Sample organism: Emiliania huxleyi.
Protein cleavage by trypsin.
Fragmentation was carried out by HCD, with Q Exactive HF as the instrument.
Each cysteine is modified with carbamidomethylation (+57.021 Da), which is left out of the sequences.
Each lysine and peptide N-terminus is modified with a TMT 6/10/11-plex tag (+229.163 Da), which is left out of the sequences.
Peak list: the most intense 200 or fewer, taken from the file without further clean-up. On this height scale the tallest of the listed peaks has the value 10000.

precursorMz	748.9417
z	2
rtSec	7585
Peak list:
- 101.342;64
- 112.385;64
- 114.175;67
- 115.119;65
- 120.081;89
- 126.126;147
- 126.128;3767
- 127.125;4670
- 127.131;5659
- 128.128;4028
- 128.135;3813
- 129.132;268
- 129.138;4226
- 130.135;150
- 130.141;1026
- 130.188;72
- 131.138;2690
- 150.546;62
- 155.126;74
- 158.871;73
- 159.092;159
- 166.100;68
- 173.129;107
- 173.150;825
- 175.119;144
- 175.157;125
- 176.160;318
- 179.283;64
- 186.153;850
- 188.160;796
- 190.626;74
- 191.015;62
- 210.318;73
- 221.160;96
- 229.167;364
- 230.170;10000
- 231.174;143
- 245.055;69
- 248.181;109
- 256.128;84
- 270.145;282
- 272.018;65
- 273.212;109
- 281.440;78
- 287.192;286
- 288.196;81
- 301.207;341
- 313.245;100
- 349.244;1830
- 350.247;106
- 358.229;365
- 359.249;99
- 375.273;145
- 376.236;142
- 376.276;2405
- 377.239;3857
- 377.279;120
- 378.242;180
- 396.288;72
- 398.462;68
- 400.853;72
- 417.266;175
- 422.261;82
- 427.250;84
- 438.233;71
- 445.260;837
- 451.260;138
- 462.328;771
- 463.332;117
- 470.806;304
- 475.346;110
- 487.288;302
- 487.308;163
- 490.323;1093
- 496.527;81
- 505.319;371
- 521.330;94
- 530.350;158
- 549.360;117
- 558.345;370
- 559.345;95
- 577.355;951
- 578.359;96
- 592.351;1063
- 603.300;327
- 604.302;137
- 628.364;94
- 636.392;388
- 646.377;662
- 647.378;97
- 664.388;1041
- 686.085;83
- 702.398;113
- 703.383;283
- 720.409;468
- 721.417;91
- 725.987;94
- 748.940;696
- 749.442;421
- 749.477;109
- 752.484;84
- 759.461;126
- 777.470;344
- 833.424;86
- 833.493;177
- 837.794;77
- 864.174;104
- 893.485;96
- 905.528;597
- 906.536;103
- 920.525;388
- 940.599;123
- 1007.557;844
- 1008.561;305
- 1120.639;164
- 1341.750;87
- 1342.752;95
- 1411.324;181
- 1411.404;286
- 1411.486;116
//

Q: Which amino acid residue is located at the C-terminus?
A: K = lysine.

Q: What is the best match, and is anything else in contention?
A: FISSIQSEK
Probability: 0.99

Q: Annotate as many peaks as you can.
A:
230.170  tag ion
127.131  reporter
127.125  reporter
129.138  reporter
128.128  reporter
377.239  b1
128.135  reporter
126.128  reporter
131.138  reporter
376.276  y1
349.244  a1
490.323  b2
592.351  y3
664.388  b4
130.141  reporter
577.355  b3
1007.557  y7
462.328  a2
748.940  prec++
646.377  b4-H2O
905.528  b6
720.409  y4
749.442  prec++ iso1
920.525  y6
636.392  a4
505.319  y2
777.470  b5
1008.561  y7 iso1
703.383  y4-NH3
129.132  reporter
378.242  b1 iso1
833.493  y5
1120.639  y8
487.308  y2-H2O
130.135  reporter
126.126  reporter
231.174  tag ion iso1
759.461  b5-H2O
377.279  y1 iso1
549.360  a3
463.332  a2 iso1
702.398  y4-H2O
749.477  a5
350.247  a1 iso1
906.536  b6 iso1
359.249  y1-NH3
647.378  b4-H2O iso1
578.359  b3 iso1
721.417  y4 iso1
120.081  Imm-F

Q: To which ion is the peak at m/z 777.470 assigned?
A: Ion: b5. m/z: 777.470. Corresponds to the first 5 residues (FISSI), charge 1+.